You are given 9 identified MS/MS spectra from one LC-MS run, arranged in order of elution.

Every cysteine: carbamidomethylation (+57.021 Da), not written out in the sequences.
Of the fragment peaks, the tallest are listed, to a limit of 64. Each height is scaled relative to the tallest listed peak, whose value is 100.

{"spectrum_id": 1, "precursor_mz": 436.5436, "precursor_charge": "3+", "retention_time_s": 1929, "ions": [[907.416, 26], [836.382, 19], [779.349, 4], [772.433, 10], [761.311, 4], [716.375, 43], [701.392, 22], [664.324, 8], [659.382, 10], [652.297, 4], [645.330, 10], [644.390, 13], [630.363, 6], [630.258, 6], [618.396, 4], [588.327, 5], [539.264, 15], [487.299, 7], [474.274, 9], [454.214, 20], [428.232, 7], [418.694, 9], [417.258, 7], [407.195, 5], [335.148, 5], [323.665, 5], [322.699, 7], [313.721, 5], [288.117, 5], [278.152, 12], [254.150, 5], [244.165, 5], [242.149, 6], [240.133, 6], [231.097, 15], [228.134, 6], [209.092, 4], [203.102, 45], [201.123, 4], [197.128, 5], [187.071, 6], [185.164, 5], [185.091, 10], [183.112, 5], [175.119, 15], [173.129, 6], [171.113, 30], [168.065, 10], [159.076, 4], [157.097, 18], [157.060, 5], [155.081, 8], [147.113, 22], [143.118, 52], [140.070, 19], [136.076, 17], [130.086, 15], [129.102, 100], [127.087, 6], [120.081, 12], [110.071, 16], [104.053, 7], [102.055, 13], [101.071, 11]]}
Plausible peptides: {"TEGLAGDEKEMK": "99%"}
Error: +1.1 ppm
Backbone bonds with an ion: 7 of 11
Annotation: 102.055 is E immonium; 104.053 is M immonium; 129.102 is y1-H2O; 130.086 is y1-NH3; 147.113 is y1; 203.102 is a2; 231.097 is b2; 242.149 is int GLA; 278.152 is y2; 288.117 is b3; 323.665 is y5-H2O++; 407.195 is y3; 418.694 is y7++; 454.214 is y8++; 539.264 is y10++; 836.382 is y7; 907.416 is y8

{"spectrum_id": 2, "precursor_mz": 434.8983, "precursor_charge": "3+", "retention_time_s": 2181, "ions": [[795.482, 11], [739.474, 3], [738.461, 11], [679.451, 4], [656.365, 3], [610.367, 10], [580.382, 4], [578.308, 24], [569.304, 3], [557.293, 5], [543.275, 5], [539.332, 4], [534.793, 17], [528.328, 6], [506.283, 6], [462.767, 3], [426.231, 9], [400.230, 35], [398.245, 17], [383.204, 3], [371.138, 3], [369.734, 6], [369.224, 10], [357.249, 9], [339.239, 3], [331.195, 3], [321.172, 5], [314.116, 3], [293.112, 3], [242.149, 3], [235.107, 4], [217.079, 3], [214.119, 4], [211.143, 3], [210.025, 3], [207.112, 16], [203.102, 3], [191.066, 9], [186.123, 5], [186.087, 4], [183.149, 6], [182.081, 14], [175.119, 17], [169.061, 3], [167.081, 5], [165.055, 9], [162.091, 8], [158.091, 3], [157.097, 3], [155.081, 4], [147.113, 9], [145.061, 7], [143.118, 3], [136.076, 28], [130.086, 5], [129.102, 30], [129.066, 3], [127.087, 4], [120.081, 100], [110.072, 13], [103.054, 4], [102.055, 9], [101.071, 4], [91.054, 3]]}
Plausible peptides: {"FSGSEGPLKPGAR": "99%"}
Error: +0.2 ppm
Backbone bonds with an ion: 9 of 12
Annotation: 101.071 is int GA-CO; 102.055 is E immonium; 120.081 is F immonium; 127.087 is int GP-CO; 129.066 is int GA; 145.061 is int SG; 155.081 is int GP; 158.091 is y1-NH3; 175.119 is y1; 183.149 is int PL-CO; 207.112 is a2; 211.143 is int PL; 235.107 is b2; 339.239 is int PLK; 369.734 is y7++; 383.204 is y4-NH3; 398.245 is y8++; 400.230 is y4; 462.767 is y9++; 506.283 is y10++; 528.328 is y5; 534.793 is y11++; 569.304 is y12-H2O++; 578.308 is y12++; 738.461 is y7; 795.482 is y8

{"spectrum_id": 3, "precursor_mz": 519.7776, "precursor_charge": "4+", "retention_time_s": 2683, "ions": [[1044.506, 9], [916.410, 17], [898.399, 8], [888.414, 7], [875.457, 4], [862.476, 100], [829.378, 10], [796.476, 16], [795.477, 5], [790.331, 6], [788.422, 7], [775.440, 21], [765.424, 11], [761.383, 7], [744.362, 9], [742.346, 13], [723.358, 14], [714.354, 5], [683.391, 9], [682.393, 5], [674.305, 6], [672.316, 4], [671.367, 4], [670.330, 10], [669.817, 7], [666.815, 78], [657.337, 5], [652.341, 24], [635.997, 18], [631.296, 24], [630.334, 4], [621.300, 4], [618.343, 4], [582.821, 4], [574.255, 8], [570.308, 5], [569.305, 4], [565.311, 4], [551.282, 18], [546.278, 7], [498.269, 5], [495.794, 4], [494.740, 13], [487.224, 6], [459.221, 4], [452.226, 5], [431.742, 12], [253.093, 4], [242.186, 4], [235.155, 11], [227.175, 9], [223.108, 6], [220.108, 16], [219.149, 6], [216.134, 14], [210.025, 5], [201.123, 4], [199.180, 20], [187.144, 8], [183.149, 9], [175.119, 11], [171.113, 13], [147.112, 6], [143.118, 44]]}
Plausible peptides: {"AVTGRGDSPASSKPISINYR": "99%"}
Error: +2.6 ppm
Backbone bonds with an ion: 12 of 19
Annotation: 143.118 is a2; 171.113 is b2; 175.119 is y1; 431.742 is y7++; 452.226 is y3; 495.794 is y8++; 565.311 is y4; 582.821 is y10++; 618.343 is y11++; 635.997 is y18+++; 652.341 is y5; 657.337 is b7; 744.362 is b8; 765.424 is y6; 862.476 is y7

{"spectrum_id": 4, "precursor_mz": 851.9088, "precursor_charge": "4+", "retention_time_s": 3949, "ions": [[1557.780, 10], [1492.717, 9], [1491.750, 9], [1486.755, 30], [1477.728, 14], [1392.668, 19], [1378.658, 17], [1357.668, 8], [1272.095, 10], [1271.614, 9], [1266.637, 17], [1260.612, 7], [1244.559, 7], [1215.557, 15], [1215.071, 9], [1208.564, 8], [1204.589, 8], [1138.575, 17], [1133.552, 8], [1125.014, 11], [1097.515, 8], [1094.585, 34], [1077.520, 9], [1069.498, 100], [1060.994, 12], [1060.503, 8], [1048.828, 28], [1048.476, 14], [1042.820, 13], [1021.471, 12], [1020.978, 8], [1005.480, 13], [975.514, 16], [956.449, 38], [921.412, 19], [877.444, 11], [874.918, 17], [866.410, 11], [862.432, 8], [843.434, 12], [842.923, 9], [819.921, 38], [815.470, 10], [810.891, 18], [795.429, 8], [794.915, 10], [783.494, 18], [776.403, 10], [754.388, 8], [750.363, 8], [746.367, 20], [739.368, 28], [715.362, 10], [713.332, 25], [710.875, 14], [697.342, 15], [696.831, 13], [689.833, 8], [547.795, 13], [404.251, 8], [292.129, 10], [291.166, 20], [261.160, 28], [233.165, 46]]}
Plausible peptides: {"IFETQDKLYQPEYQEVSTEEQREEISGK as its M+1 isotope": "90%"}
Backbone bonds with an ion: 16 of 27
Annotation: 233.165 is a2; 261.160 is b2; 291.166 is y3; 292.129 is int YQ; 404.251 is y4; 696.831 is y12++; 713.332 is y18+++; 746.367 is y13++; 810.891 is y14++; 862.432 is b7; 866.410 is y15-NH3++; 874.918 is y15++; 956.449 is y16++; 975.514 is b8; 1005.480 is y25+++; 1020.978 is y17++; 1048.476 is y26+++; 1060.503 is y18-H2O++; 1060.994 is y18-NH3++; 1069.498 is y18++; 1097.515 is y27+++; 1125.014 is y19-NH3++; 1138.575 is b9; 1204.589 is y10; 1215.071 is y20++; 1266.637 is b10; 1271.614 is y21++; 1392.668 is y12; 1491.750 is y13; 1492.717 is b12

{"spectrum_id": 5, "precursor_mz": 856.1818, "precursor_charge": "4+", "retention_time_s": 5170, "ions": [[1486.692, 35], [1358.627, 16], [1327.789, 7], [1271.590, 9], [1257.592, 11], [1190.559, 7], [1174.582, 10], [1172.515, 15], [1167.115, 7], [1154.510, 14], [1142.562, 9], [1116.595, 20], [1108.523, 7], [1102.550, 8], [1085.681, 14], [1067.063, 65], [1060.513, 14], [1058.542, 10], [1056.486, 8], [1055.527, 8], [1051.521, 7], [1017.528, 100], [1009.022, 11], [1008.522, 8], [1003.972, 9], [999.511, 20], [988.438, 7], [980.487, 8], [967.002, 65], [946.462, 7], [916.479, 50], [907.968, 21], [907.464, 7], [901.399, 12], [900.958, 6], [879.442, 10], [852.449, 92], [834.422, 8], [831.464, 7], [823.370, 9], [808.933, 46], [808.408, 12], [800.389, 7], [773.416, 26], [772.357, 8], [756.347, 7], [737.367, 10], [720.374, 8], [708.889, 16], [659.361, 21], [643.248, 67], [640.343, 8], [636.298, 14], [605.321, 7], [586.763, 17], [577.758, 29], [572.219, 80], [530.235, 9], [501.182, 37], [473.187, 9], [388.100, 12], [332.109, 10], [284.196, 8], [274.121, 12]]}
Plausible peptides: {"WSQQIEESTTVVTTQSAEVGAAETTLTELRR": "99%"}
Error: -0.8 ppm
Backbone bonds with an ion: 16 of 30
Annotation: 274.121 is b2; 530.235 is b4; 659.361 is y12++; 708.889 is y13++; 772.357 is b6; 773.416 is y14++; 808.933 is y15++; 852.449 is y16++; 901.399 is b7; 907.464 is y17-H2O++; 907.968 is y17-NH3++; 916.479 is y17++; 967.002 is y18++; 988.438 is b8; 1008.522 is y19-H2O++; 1009.022 is y19-NH3++; 1017.528 is y19++; 1058.542 is y20-NH3++; 1067.063 is y20++; 1116.595 is y21++; 1167.115 is y22++; 1172.515 is b10-H2O; 1271.590 is b11-H2O

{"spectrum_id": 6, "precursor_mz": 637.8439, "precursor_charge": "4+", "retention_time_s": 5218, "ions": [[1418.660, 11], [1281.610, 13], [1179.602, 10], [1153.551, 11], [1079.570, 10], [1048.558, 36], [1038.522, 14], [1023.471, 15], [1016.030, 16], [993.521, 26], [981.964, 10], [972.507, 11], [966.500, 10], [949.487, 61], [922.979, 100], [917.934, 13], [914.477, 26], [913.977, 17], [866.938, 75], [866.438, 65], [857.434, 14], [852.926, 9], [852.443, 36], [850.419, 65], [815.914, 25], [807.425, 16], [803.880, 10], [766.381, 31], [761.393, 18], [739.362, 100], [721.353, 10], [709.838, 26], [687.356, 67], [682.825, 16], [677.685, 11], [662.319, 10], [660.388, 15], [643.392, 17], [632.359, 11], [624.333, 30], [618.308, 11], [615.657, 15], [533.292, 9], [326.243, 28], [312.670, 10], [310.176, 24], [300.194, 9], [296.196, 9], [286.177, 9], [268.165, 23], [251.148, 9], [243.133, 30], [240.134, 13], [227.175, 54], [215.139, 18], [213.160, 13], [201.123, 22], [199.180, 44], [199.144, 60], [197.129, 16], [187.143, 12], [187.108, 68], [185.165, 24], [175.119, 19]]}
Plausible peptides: {"YRVVSVLTVLHQDWLN[+0.9840]GKEYK": "99%"}
Error: -0.8 ppm
Backbone bonds with an ion: 14 of 20
Annotation: 251.148 is b4-NH3++; 268.165 is int VVS-H2O; 286.177 is int VVS; 310.176 is y2; 312.670 is y5++; 615.657 is y15+++; 624.333 is y5; 677.685 is y17+++; 709.838 is y11++; 721.353 is y6-H2O; 739.362 is y6; 766.381 is y12++; 815.914 is y13++; 852.443 is y7; 857.434 is y14-H2O++; 866.438 is y14++; 866.938 is y14++ isotope; 913.977 is y15-H2O++; 914.477 is y15-H2O++ isotope; 922.979 is y15++; 972.507 is y16++; 1016.030 is y17++; 1038.522 is y8; 1153.551 is y9; 1281.610 is y10; 1418.660 is y11

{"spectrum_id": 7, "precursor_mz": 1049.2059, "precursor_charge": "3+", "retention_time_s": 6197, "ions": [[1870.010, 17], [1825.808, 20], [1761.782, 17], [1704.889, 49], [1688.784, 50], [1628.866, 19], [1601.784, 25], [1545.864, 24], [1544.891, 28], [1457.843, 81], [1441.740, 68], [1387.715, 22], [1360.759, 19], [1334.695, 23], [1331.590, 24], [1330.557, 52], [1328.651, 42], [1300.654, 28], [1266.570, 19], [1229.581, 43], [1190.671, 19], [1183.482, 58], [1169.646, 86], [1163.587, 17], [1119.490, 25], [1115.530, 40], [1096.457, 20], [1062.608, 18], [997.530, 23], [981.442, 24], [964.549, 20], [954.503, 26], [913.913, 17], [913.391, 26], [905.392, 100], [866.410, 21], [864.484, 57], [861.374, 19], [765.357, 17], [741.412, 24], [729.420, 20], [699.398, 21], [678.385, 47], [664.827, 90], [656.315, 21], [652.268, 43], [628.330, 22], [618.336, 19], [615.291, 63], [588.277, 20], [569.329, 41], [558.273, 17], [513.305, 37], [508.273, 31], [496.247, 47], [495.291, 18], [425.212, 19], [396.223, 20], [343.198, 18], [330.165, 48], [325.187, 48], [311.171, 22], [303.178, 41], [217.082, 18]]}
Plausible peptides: {"SDTQRDTTPLNVLCSPGIQVVSVGIKDVF": "90%"}
Error: -5.3 ppm
Backbone bonds with an ion: 14 of 28
Annotation: 217.082 is int DT; 325.187 is int PLN; 343.198 is int KDV; 396.223 is int PGIQ; 495.291 is int PGIQV; 508.273 is y4; 558.273 is b10++; 588.277 is b5; 615.291 is b11++; 656.315 is b12-NH3++; 664.827 is b12++; 678.385 is y6; 729.420 is y14++; 864.484 is y8; 905.392 is b8; 1062.608 is y10; 1115.530 is b10; 1190.671 is y11; 1229.581 is b11; 1300.654 is a12; 1328.651 is b12; 1360.759 is y13; 1441.740 is b13; 1457.843 is y14; 1544.891 is y15; 1601.784 is b14; 1688.784 is b15; 1704.889 is y16; 1825.808 is b17-NH3

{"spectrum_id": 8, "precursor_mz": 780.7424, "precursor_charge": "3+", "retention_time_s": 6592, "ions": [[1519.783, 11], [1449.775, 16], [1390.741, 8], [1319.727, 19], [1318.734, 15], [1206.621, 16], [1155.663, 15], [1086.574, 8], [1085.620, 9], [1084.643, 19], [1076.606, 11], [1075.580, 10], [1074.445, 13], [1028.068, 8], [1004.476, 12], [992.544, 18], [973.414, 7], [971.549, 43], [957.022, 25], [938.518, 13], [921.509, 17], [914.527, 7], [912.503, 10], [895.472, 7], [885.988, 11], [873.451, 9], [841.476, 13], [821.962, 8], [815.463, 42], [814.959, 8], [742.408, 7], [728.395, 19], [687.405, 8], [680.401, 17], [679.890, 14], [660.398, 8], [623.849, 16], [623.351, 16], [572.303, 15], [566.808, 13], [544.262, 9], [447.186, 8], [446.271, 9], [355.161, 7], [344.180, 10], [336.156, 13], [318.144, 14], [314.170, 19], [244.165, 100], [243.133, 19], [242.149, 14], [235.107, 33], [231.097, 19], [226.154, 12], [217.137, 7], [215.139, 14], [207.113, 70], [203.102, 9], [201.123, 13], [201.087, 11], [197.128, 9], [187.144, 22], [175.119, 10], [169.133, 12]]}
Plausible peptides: {"AYTELEAIMYALGVGASIKDPK": "99%"}
Error: -1.2 ppm
Backbone bonds with an ion: 12 of 21
Annotation: 201.087 is int EA; 201.123 is int SI; 203.102 is int TE-CO; 207.113 is a2; 215.139 is int EL-CO; 226.154 is y2-H2O; 231.097 is int TE; 235.107 is b2; 242.149 is int ALG; 243.133 is int EL; 244.165 is y2; 314.170 is int LEA; 318.144 is b3-H2O; 336.156 is b3; 344.180 is int TEL; 447.186 is b4-H2O; 687.405 is y6; 815.463 is y8; 914.527 is y9; 938.518 is y18++; 971.549 is y10; 1004.476 is b9-H2O; 1084.643 is y11; 1155.663 is y12; 1318.734 is y13; 1319.727 is y13 isotope; 1449.775 is y14

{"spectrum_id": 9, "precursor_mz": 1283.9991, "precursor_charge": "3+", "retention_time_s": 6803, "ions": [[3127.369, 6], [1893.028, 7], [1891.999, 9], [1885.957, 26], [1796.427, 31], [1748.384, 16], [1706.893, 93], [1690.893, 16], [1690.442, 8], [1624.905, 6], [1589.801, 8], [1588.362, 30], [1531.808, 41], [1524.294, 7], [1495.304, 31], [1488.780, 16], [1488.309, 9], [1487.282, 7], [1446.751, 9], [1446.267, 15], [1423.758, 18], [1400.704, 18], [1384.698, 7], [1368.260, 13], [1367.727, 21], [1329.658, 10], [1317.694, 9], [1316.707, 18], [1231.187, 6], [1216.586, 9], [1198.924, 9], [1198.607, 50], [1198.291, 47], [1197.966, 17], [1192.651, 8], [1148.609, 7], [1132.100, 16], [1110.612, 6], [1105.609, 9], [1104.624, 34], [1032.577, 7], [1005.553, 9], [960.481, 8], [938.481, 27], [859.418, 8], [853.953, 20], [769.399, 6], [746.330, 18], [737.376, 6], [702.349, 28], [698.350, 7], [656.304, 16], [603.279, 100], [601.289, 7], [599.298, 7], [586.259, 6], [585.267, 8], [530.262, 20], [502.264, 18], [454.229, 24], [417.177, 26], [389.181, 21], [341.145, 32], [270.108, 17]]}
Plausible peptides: {"ASVPDGFLSELTQQLAQATGKPPQYIAVHVVPDQLM as its M+1 isotope": "90%"}
Backbone bonds with an ion: 12 of 35
Annotation: 270.108 is int PDG; 341.145 is int PDQ; 389.181 is int PQY; 417.177 is int PDGF; 454.229 is int PDQL; 502.264 is int PQYI; 530.262 is int PDGFL; 585.267 is y5-H2O; 586.259 is y5-NH3; 603.279 is y5; 656.304 is b7-H2O; 702.349 is y6; 769.399 is b8-H2O; 853.953 is y15++; 938.481 is y8; 1132.100 is y21++; 1316.707 is y24++; 1367.727 is y12-NH3; 1423.758 is y26++; 1488.309 is y27++; 1531.808 is y28++; 1588.362 is y29++; 1706.893 is y15; 1796.427 is y33++; 1891.999 is y17

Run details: The sample was taken from Homo sapiens. Recorded for this sample: material: lung tissue; clinical group: adjacent non-malignant lung tissue; method: nanoLC-MS/MS, Q Exactive Plus, data-dependent, label-free. Which fragmentation method? HCD.